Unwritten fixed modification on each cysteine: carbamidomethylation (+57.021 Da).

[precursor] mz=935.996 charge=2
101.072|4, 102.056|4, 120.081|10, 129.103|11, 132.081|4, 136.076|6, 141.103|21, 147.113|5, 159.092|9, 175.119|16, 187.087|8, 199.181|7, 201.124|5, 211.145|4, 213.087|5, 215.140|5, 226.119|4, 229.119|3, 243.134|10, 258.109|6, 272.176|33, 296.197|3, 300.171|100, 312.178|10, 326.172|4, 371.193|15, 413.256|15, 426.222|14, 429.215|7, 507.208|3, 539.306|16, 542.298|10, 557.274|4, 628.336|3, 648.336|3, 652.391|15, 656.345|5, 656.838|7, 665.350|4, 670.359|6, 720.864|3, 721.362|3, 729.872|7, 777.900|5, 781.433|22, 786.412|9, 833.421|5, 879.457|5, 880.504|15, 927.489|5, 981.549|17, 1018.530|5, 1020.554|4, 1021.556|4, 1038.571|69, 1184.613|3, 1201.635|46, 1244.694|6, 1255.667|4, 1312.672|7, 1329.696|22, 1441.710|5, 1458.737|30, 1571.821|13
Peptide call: LWIEQYGTVEILNHR (confidence 0.99)
Molecular formula: C86H131N23O24
Monoisotopic mass: 1869.9737 Da
Explained intensity: 85%
Cleavages seen: 14 of 14
Protein match: Oxysterol-binding protein-related protein 2 (OSBPL2, Q9H1P3)
Location: 247-261
Species: Homo sapiens
Fragment annotation:
* 101.07 = Imm-Q
* 102.06 = Imm-E
* 136.08 = Imm-Y
* 159.09 = Imm-W
* 175.12 = y1
* 201.12 = internal TV
* 215.14 = internal IE-CO
* 229.12 = internal VE
* 243.13 = internal IE
* 258.11 = internal EQ
* 272.18 = a2
* 300.17 = b2
* 312.18 = y2
* 371.19 = internal IEQ
* 413.26 = b3
* 426.22 = y3
* 429.22 = internal WIE
* 539.31 = y4
* 542.30 = b4
* 557.27 = internal WIEQ
* 652.39 = y5
* 656.35 = y11-H2O++
* 656.84 = y11-NH3++
* 665.35 = y11++
* 670.36 = b5
* 720.86 = y12-H2O++
* 721.36 = y12-NH3++
* 729.87 = y12++
* 777.90 = y13-NH3++
* 781.43 = y6
* 786.41 = y13++
* 833.42 = b6
* 879.46 = y14++
* 880.50 = y7
* 927.49 = precursor-NH3++
* 981.55 = y8
* 1020.55 = y9-H2O
* 1021.56 = y9-H2O isotope
* 1038.57 = y9
* 1184.61 = y10-NH3
* 1201.64 = y10
* 1312.67 = y11-NH3
* 1329.70 = y11
* 1441.71 = y12-NH3
* 1458.74 = y12
* 1571.82 = y13

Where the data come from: Derived from Homo sapiens. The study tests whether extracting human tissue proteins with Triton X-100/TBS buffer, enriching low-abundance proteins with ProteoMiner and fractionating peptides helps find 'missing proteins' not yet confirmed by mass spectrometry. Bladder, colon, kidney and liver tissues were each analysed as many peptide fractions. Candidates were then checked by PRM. Conditions of this sample: material: bladder tissue; method: LC-MS/MS, Q Exactive HF. The digesting enzyme was trypsin. For these spectra the fragmentation method was HCD.